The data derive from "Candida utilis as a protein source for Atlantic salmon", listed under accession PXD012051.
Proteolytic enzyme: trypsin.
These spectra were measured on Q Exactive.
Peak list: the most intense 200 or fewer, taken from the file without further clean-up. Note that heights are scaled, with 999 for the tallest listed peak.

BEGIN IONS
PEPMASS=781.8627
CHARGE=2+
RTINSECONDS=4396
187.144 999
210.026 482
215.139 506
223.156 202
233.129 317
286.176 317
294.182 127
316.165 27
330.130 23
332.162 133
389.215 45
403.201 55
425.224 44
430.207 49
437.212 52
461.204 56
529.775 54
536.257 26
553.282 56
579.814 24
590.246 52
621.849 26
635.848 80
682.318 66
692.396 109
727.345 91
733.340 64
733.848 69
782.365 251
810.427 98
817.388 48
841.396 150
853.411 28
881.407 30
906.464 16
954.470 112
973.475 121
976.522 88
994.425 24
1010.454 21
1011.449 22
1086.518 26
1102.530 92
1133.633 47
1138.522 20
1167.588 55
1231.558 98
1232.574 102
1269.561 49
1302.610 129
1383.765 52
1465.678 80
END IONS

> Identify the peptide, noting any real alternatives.
PYAEEYKEQMFK (confidence 99%)

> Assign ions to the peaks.
m/z 294.182: y2
m/z 425.224: y3
m/z 553.282: y4
m/z 682.318: y5
m/z 810.427: y6
m/z 973.475: y7
m/z 1102.530: y8
m/z 1231.558: y9
m/z 1302.610: y10
m/z 1465.678: y11
m/z 733.340: y11 2+
m/z 332.162: b3
m/z 461.204: b4
m/z 590.246: b5
m/z 881.407: b7
m/z 1010.454: b8
m/z 1138.522: b9
m/z 1269.561: b10
m/z 536.257: y4-NH3
m/z 233.129: a2
m/z 853.411: a7
m/z 330.130: int. AEE
m/z 733.848: y11 2+ iso1
m/z 1011.449: b8 iso1